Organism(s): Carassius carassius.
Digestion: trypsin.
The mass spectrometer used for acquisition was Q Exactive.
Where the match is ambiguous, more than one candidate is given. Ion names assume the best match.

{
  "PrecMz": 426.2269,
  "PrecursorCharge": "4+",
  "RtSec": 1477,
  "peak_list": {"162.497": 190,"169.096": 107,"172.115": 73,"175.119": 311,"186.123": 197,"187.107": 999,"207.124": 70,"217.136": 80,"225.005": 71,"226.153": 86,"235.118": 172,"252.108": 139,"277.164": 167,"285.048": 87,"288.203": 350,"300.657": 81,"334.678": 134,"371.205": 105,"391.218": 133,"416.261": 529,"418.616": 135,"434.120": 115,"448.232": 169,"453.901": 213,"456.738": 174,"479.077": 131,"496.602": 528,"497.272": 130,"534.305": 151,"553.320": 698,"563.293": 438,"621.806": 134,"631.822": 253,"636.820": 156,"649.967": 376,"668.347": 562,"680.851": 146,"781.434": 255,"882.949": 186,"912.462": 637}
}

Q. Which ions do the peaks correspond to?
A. 175.119 y1 +R; 288.203 y2 +L; 416.261 y3 +Q; 553.320 y4 +H; 277.164 y4^2; 668.347 y5 +D; 334.678 y5^2; 781.434 y6 +I; 391.218 y6^2; 912.462 y7 +M; 456.738 y7^2; 563.293 y9^2 +NV; 631.822 y10^2 +H; 453.901 y11^3 +P; 496.602 y12^3 +K; 448.232 y7-NH3^2; 497.272 y8-H2O^2; 187.107 a2; 207.124 internal-PH-CO; 226.153 internal-KP; 235.118 internal-PH; 252.108 internal-HN

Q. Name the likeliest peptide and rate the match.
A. DVKPHNVMIDHQLR
Confidence in the match: almost certain

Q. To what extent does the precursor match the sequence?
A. Theoretical m/z 426.2268; mass error +0.3 ppm.

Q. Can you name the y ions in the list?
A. y1, y2, y3, y4, y5, y6, y7, y9, y10, y11 and y12.

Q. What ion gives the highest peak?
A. Assignment for m/z 187.107: a2, i.e. the first 2 residues (DV), charge 1+, minus CO.